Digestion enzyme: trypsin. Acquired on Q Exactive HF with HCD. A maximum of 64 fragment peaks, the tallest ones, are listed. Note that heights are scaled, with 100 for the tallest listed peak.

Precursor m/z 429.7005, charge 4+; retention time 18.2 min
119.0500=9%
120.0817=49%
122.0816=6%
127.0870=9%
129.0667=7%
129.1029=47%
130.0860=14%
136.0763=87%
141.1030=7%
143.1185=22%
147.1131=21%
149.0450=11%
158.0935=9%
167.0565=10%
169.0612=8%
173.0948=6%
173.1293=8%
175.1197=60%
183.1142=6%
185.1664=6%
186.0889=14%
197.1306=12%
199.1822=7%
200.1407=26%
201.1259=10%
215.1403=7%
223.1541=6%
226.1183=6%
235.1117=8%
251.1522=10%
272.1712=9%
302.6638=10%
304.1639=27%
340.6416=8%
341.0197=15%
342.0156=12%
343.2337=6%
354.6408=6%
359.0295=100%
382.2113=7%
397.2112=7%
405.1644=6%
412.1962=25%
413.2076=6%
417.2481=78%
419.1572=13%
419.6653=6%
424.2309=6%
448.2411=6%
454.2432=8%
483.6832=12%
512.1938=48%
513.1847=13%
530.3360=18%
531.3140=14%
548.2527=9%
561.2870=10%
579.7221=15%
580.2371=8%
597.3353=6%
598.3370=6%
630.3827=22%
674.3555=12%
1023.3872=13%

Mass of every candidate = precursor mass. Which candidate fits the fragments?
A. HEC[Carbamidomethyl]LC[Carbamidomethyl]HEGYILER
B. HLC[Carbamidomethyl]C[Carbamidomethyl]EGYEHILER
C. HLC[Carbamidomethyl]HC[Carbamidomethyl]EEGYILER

C fits best. Count the b and y ions that match: 8 for A, 5 for B and 10 for C.

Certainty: 99%
Matched peaks: 136.0763 imm Y | 158.0935 y1-NH3 | 175.1197 y1 | 223.1541 a2 | 251.1522 b2 | 304.1639 y2 | 354.6408 b5++ | 417.2481 y3 | 419.1572 b6++ | 483.6832 b7++ | 512.1938 b8++ | 530.3360 y4 | 1023.3872 b8